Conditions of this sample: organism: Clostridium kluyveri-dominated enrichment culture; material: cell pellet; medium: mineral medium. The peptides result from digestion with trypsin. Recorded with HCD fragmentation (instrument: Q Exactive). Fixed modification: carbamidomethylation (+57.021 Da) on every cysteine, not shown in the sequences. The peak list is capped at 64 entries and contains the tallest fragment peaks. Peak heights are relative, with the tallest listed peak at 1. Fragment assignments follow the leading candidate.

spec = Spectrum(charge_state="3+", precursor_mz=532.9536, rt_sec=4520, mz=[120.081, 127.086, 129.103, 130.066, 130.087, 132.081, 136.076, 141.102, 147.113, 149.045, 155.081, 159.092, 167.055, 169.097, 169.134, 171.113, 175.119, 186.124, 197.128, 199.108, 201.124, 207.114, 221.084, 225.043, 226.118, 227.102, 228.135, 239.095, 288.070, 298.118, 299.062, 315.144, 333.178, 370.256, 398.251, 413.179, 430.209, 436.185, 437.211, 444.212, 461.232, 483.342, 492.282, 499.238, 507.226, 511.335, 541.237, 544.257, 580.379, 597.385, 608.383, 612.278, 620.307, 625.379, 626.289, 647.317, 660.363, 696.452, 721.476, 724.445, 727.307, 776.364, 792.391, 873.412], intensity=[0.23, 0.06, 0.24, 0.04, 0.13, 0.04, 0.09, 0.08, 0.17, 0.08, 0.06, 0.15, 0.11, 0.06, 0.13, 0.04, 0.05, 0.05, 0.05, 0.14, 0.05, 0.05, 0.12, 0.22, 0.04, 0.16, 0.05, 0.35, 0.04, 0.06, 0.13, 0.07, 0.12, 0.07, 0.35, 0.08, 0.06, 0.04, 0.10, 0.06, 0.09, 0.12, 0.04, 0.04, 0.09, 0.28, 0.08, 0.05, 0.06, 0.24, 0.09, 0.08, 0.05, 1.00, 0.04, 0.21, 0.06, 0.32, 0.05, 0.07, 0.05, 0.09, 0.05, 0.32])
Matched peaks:
y1	147.11
y3	333.18
y4	461.23
y5	647.32
y6	776.36
y7	873.41
y7++	437.21
b4	398.25
b5	511.34
b6	625.38
b7	724.45
y1-H2O	129.10
y1-NH3	130.09
y4-NH3	444.21
a4	370.26
a5	483.34
a6	597.39
a7	696.45
int. VP-CO	169.13
int. GI	171.11
int. VP	197.13
int. PE-CO	199.11
int. PE	227.10
int. IN	228.14
int. WQ	315.14
int. PEWQA	612.28
int. PEWQAD	727.31
W immonium	159.09
Best candidate: RGIAINVPEWQADK - 99%
Formula: C71H113N21O21
Bond coverage: 9 of 13
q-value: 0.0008
Neutral mass: 1595.839 Da